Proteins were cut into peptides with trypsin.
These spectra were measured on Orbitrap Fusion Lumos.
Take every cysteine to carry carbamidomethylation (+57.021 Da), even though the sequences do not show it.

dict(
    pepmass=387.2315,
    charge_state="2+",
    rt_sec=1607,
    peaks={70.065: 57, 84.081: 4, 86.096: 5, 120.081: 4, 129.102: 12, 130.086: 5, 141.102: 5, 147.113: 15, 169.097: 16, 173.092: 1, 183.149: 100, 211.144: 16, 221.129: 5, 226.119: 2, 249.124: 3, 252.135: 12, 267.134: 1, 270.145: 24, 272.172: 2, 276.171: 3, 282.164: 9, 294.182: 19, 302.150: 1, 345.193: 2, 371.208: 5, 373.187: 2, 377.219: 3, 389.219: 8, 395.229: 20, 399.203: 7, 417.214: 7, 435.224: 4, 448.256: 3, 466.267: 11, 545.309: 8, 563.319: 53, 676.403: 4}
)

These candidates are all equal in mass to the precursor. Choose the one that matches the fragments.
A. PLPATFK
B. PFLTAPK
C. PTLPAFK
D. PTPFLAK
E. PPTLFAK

Select A (PLPATFK).

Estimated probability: 0.99
Fragment matches:
* 70.065 = immonium P
* 84.081 = immonium K-NH3
* 86.096 = immonium L/I
* 120.081 = immonium F
* 129.102 = y1-H2O
* 130.086 = y1-NH3
* 141.102 = internal PA-CO
* 147.113 = y1
* 169.097 = internal PA
* 173.092 = internal AT
* 183.149 = a2
* 211.144 = b2
* 221.129 = internal TF-CO
* 249.124 = internal TF
* 252.135 = internal PAT-H2O
* 270.145 = internal PAT
* 276.171 = y2-H2O
* 282.164 = y5²⁺
* 294.182 = y2
* 377.219 = y3-H2O
* 395.229 = y3
* 417.214 = internal PATF
* 448.256 = y4-H2O
* 466.267 = y4
* 545.309 = y5-H2O
* 563.319 = y5
* 676.403 = y6